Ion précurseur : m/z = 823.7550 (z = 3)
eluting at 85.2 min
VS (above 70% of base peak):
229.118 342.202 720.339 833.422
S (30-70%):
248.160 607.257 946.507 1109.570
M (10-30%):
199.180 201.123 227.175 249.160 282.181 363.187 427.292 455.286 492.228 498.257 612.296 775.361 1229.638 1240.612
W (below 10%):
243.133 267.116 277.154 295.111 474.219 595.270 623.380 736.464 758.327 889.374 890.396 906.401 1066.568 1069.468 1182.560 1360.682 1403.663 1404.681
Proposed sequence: VELLPALTDNYMYLLIDEDTK
How sure: almost certain, 99%
Elemental formula: C112H177N23O37S; Theoretical neutral mass: 2468.2396 Da; Precursor error: +1.4 ppm; Backbone bonds with an ion: 15 of 20; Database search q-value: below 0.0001; From protein: Hydroxyacylglutathione hydrolase, mitochondrial (HAGH, Q3B7M2); Location: 51-71; Residues whose order the peaks leave open: V1-E2, P5-A6, T8-N10, T20-K21
Marked peaks:
199.180  internal LL-CO
201.123  a2
227.175  internal LL
229.118  b2
243.133  internal EL
248.160  y2
249.160  internal YL-CO
267.116  internal YM-CO
277.154  internal YL
282.181  internal LPA
295.111  internal YM
342.202  b3
363.187  y3
427.292  a4
455.286  b4
474.219  y4-H2O
492.228  y4
498.257  internal PALTD
607.257  y5
612.296  y10-NH3²⁺
623.380  b6
720.339  y6
736.464  b7
833.422  y7
946.507  y8
1066.568  b10
1109.570  y9
1229.638  b11
1240.612  y10
1360.682  b12
1403.663  y11

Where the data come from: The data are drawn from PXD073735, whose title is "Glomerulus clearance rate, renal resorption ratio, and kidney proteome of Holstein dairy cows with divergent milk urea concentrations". The sample material stems from Bos taurus. Conditions of this sample: strain: German Holstein; material: kidney cortex and medulla; medium: total mixed ration, 15% crude protein. The protease here was trypsin. Spectrometer: Q Exactive HF.